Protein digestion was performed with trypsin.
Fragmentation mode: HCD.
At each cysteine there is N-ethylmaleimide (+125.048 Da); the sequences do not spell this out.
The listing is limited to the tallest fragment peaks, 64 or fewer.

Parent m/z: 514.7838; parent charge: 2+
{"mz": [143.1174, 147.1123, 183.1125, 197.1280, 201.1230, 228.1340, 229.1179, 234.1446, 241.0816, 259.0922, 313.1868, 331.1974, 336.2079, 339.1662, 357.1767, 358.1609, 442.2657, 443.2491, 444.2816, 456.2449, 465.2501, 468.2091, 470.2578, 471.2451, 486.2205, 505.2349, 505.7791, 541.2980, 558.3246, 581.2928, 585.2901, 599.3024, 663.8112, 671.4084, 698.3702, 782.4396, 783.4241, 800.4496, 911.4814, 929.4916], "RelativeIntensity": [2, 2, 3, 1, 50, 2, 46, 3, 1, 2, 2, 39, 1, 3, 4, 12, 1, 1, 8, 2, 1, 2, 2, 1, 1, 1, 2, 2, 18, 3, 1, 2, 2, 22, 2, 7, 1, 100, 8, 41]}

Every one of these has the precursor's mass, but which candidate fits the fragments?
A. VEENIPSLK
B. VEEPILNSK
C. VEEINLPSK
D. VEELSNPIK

Candidate C: VEEINLPSK. The number of matched b and y ions is 10 for A, 9 for B, 15 for C and 10 for D.

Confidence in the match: confident
Labelled peaks:
147.11 → y1+
234.14 → y2+
331.20 → y3+
444.28 → y4+
558.32 → y5+
671.41 → y6+
336.21 → y6++
800.45 → y7+
929.49 → y8+
465.25 → y8++
229.12 → b2+
358.16 → b3+
471.25 → b4+
585.29 → b5+
698.37 → b6+
313.19 → y3-H2O+
541.30 → y5-NH3+
782.44 → y7-H2O+
783.42 → y7-NH3+
911.48 → y8-H2O+
456.24 → y8-H2O++
201.12 → a2+
443.25 → a4+
505.78 → precursor-H2O++
228.13 → internal-IN
241.08 → internal-EE-H2O
259.09 → internal-EE
339.17 → internal-EIN-H2O
357.18 → internal-EIN
470.26 → internal-EINL
486.22 → internal-EEIN